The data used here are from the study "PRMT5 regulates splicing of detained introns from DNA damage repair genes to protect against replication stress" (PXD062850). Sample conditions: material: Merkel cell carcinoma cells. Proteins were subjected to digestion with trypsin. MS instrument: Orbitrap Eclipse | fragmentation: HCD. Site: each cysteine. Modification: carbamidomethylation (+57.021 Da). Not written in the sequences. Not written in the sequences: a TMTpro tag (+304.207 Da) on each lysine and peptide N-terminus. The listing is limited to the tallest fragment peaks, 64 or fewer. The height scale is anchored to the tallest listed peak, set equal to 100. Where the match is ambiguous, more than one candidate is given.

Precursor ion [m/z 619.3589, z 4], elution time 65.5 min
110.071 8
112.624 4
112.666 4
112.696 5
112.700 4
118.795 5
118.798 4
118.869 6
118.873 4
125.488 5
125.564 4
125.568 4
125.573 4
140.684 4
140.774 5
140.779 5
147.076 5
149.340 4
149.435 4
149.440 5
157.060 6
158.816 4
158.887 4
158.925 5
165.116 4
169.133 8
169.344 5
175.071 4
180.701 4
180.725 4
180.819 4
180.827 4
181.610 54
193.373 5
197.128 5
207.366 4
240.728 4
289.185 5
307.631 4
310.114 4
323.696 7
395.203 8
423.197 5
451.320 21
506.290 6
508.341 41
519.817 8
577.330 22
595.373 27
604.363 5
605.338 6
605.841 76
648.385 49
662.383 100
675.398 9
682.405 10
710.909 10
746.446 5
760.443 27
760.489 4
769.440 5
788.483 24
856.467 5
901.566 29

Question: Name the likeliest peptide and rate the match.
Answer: {"DLAALLHDGIPVVSSSSGK": 0.99}

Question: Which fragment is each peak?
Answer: 110.071 -> immonium H, 147.076 -> int(SS-CO), 157.060 -> int(SS-H2O), 169.133 -> int(PV-CO), 175.071 -> int(SS), 197.128 -> int(PV), 289.185 -> y3-H2O++, 310.114 -> int(HDG), 423.197 -> int(LHDG), 451.320 -> y1, 508.341 -> y2, 519.817 -> b7++, 577.330 -> b8++, 595.373 -> y3, 604.363 -> b3, 605.841 -> b9++, 662.383 -> b10++, 675.398 -> b4, 682.405 -> y4, 710.909 -> b11++, 760.443 -> b12++, 760.489 -> a5, 769.440 -> y5, 788.483 -> b5, 856.467 -> y6, 901.566 -> b6